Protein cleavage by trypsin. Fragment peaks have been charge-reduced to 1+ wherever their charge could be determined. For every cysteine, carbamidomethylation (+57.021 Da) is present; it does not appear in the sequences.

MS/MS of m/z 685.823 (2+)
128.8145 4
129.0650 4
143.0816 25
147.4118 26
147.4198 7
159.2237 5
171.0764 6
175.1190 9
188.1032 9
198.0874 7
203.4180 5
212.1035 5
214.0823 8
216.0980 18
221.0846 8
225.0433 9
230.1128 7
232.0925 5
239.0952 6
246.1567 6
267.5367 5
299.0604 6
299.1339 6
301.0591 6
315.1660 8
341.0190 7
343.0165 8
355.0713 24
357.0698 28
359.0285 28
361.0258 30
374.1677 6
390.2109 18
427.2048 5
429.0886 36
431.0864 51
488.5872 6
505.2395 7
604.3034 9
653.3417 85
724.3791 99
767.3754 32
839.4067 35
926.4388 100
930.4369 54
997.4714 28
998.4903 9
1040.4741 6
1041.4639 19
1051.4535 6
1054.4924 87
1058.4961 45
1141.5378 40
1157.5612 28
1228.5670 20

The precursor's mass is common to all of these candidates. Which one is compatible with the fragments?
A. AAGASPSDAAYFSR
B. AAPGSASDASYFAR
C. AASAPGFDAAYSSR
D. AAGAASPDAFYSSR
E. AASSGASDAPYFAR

Choice E (AASSGASDAPYFAR).

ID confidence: 0.99
What each peak is: int. GA (129.0650); b2 (143.0816); y1 (175.1190); int. SGA-H2O (198.0874); b3-H2O (212.1035); int. SSG-H2O (214.0823); int. SGA (216.0980); b3 (230.1128); int. SSG (232.0925); y2 (246.1567); b4-H2O (299.1339); b5 (374.1677); y5 (653.3417); y6 (724.3791); y7 (839.4067); y8 (926.4388); y9 (997.4714); y10 (1054.4924); y11 (1141.5378); y12 (1228.5670)